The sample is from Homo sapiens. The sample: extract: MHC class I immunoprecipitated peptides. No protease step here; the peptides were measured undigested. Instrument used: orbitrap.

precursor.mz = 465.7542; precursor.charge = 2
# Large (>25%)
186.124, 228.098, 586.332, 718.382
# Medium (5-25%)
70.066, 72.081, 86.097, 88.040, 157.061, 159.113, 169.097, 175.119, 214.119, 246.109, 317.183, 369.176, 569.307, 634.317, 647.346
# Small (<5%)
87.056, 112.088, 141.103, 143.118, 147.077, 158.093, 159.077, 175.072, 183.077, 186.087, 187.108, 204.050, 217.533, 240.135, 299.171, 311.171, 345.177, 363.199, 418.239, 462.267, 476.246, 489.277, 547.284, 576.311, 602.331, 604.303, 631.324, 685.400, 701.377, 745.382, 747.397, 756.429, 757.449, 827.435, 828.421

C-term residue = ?
R = arginine.

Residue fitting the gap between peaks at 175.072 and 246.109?
A gap of 71.037 fits alanine (A), residue mass 71.037.

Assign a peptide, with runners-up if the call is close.
SSAVPAAATR, probability 0.99

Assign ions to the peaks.
175.119,y1
418.239,y4
489.277,y5
586.332,y6
685.400,y7
175.072,b2
246.109,b3
345.177,b4
158.093,y1-NH3
569.307,y6-NH3
157.061,b2-H2O
228.098,b3-H2O
147.077,a2
317.183,a4
141.103,internal PA-CO
159.077,internal SA
169.097,internal PA
214.119,internal AAA
240.135,internal PAA
311.171,internal PAAA
70.066,immonium P
72.081,immonium V
112.088,immonium R-NH3